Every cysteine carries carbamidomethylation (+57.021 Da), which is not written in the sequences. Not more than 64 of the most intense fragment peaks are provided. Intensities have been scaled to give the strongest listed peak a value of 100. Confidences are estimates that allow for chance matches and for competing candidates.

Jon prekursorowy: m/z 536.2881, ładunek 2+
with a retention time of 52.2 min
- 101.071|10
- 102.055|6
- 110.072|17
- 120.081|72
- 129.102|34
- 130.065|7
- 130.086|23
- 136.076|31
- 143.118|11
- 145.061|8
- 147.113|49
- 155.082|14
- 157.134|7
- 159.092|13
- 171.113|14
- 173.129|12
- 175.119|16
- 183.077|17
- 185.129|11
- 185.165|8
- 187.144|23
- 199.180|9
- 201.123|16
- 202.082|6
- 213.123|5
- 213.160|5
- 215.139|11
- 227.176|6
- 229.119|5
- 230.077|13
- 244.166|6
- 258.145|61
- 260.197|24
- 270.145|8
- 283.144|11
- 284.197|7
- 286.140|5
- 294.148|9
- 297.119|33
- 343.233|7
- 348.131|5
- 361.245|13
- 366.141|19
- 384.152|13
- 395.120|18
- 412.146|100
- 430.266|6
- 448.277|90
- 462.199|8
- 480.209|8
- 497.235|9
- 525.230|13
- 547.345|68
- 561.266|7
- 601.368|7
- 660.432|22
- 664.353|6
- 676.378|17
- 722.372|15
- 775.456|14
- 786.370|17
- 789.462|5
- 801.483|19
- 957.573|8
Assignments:
m/z 147.113: y1 +K
m/z 260.197: y2 +L
m/z 361.245: y3 +T
m/z 448.277: y4 +S
m/z 547.345: y5 +V
m/z 660.432: y6 +L
m/z 775.456: y7 +D
m/z 183.077: b2 +(-17.03)-QA
m/z 297.119: b3 +N
m/z 412.146: b4 +D
m/z 525.230: b5 +L
m/z 129.102: y1-H2O
m/z 130.086: y1-NH3
m/z 343.233: y3-H2O
m/z 430.266: y4-H2O
m/z 395.120: b4-NH3
m/z 155.082: a2
m/z 384.152: a4
m/z 497.235: a5
m/z 185.165: int(LV-CO)
m/z 187.144: int(TL-CO)
m/z 201.123: int(DL-CO)
m/z 202.082: int(ND-CO)
m/z 213.160: int(LV)
m/z 215.139: int(TL)
m/z 229.119: int(DL)
m/z 230.077: int(ND)
m/z 101.071: immonium Q
Call: (-17.03)-QANDLVSTLK
Posterior probability: 0.99
Mods: cyclisation to pyroglutamate on the N-terminus
Calculated monoisotopic mass: 1070.5608 Da
Share of listed intensity explained: 57%
Backbone bonds with an ion: 8 of 9
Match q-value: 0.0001
Protein: Unconventional myosin-If (Myo1f, P70248)
Location: 566-575
Species: Mus musculus
Precursor neutral mass: 1070.562 Da
Order not shown by the fragments: Q1-A2

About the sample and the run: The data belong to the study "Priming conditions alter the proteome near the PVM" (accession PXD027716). Sample source (organism): Mus musculus. The sample: strain: T. gondii ME49 expressing GFP and luciferase; material: bone marrow-derived dendritic cells; treatment: Toxoplasma gondii infection; time: 2 h post-infection. The digest was prepared with trypsin. The instrument in this experiment was Q Exactive HF; ions were fragmented by HCD.